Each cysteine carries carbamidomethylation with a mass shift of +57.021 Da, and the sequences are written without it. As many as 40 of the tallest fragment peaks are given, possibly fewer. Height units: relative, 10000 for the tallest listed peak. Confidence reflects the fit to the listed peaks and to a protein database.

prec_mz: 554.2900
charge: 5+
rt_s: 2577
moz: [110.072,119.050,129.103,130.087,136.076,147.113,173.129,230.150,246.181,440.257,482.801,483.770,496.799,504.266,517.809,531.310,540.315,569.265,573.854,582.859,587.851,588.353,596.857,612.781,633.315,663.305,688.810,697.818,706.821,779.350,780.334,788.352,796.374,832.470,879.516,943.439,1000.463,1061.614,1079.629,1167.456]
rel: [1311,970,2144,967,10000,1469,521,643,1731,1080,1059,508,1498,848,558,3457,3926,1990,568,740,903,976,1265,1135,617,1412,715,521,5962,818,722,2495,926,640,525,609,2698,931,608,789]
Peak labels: y1 (147.11), y2 (246.18), y4 (504.27), y5 (633.32), y6 (796.37), y7 (943.44), y8 (1000.46), y9^2+ (569.27), y10^2+ (612.78), y11^2+ (663.31), y12^2+ (706.82), y13^2+ (788.35), b2 (230.15), b8^2+ (440.26), b9^2+ (496.80), b10 (1079.63), b10^2+ (540.32), b11^2+ (596.86), y1-18 (129.10), y1-17 (130.09), y6-17 (779.35), y12-18^2+ (697.82), b10-18 (1061.61), b10-18^2+ (531.31), b11-18^2+ (587.85), imm. H (110.07), imm. Y (136.08), b11-18^2+ isotope (588.35)
Match: TKLLHQTGLSLYSTSHGFYEEEVK
Match confidence: 0.90
Modifications: none
Matched intensity: 86%
Cleavages seen: 16 of 23
Precursor neutral mass: 2766.414 Da
Order taken from the database: T1-K2, L3-G8

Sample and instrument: Sample origin: Homo sapiens. The protease here was trypsin. The data were collected using HCD fragmentation.